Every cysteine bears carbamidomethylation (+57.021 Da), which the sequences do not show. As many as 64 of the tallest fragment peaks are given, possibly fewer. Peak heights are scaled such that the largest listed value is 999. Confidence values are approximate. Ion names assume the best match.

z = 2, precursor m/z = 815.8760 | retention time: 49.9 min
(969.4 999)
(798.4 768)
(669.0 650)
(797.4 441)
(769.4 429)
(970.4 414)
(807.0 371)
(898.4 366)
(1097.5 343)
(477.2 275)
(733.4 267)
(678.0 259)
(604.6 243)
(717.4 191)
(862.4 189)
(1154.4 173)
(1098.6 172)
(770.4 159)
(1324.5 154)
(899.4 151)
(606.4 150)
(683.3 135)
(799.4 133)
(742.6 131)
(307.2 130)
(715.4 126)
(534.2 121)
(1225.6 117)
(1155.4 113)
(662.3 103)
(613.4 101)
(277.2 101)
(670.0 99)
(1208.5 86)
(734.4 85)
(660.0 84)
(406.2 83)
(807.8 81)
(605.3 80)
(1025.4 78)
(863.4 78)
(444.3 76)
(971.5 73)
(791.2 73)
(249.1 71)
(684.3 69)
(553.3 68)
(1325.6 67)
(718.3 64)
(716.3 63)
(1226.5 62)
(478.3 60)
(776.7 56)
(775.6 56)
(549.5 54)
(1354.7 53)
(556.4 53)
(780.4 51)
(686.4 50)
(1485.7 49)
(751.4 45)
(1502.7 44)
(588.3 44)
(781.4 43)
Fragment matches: y2 +CK 307.2 | y4 +GL 477.2 | y5 +E 606.4 | y6 +Y 769.4 | y7 +E 898.4 | y8 +A 969.4 | y9 +K 1097.5 | y9++ 549.5 | y10 +Q 1225.6 | y10++ 613.4 | y11 +E 1354.7 | y11++ 678.0 | y12++ +E 742.6 | b2 +FE 277.2 | b3 +E 406.2 | b4 +Q 534.2 | b5 +K 662.3 | b6 +A 733.4 | b7 +E 862.4 | b8 +Y 1025.4 | b9 +E 1154.4 | b11 +GL 1324.5 | y5-H2O 588.3 | y6-H2O 751.4 | y10-NH3 1208.5 | y11-H2O++ 669.0 | b6-H2O 715.4 | a2 249.1 | precursor-H2O++ 807.0 | y4 13C 478.3 | b6 13C 734.4 | y6 13C 770.4 | b7 13C 863.4 | y7 13C 899.4 | y8 13C 970.4 | y9 13C 1098.6 | b9 13C 1155.4 | y10 13C 1226.5 | b11 13C 1325.6
Proposed sequence: FEEQKAEYEGLCK - 99%
Monoisotopic mass: 1629.7345 Da; Precursor mass error: +1.8 ppm; Explained intensity: 70%; Neutral mass: 1629.737 Da; Order taken from the database: G10-L11, C12-K13

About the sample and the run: Sample from Magallana gigas. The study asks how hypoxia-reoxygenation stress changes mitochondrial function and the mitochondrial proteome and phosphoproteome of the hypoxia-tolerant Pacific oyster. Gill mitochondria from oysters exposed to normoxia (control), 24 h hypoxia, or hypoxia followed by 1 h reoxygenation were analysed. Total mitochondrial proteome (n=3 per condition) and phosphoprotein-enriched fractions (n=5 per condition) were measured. The sample: material: gill mitochondria; extract: phosphoprotein-enriched mitochondrial proteins. Proteins were cut into peptides with trypsin. Fragmentation method: CID. Fragment masses are of low resolution, good to about 0.5 m/z.